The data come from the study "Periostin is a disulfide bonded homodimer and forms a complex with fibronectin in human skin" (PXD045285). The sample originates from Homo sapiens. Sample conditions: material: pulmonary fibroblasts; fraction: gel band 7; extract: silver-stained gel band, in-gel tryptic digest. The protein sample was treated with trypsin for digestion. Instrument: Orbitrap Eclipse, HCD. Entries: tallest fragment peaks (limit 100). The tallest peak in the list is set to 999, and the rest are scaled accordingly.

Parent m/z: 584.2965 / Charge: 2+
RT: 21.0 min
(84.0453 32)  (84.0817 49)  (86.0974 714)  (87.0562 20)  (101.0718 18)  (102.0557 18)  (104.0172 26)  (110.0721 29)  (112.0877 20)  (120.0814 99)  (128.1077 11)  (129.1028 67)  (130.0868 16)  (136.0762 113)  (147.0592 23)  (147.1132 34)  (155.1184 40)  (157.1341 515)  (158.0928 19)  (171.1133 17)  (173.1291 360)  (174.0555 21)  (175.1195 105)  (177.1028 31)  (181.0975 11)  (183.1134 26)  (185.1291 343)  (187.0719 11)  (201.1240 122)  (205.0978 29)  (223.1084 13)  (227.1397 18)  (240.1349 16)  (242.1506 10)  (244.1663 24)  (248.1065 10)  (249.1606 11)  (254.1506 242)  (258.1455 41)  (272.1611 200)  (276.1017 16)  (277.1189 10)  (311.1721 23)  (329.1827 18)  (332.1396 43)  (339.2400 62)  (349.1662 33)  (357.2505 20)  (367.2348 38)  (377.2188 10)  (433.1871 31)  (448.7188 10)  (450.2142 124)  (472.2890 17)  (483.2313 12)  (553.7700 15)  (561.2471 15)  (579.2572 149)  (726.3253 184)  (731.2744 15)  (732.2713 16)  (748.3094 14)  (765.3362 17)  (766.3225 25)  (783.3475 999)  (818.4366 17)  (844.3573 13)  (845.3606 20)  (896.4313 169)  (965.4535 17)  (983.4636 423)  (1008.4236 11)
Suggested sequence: ALSIGFETC[Propionamide]R, fairly high, 90%
Mods: propionamide on C9 | Elemental formula: C50H82N14O16S | Calculated monoisotopic mass: 1166.5754 Da | Bond coverage: 8 of 9 | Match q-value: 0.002 | Species: Homo sapiens | Neutral mass: 1166.578 Da | Order not fixed by the main ion series: A1-L2
Annotated peaks:
783.35  y6
86.10  imm L/I
157.13  a2
983.46  y8
173.13  int. LS-28
185.13  b2
254.15  b3-18
272.16  b3
726.33  y5
896.43  y7
579.26  y4
450.21  y3
201.12  int. LS
175.12  y1
120.08  imm F
332.14  y2-17
258.15  int. SIG
367.23  b4-18
349.17  y2
84.05  imm E-18
433.19  y3-17
177.10  int. GF-28
205.10  int. GF
183.11  int. LS-18
766.32  y6-17
244.17  a3
112.09  imm R-17
158.09  y1-17
102.06  imm E
171.11  int. IG
765.34  y6-18
965.45  y8-18
276.10  int. TC[Propionamide]
240.13  int. SIG-18
561.25  y4-18
483.23  y8-18^2+
448.72  y7^2+
248.11  int. TC[Propionamide]-28
277.12  int. FE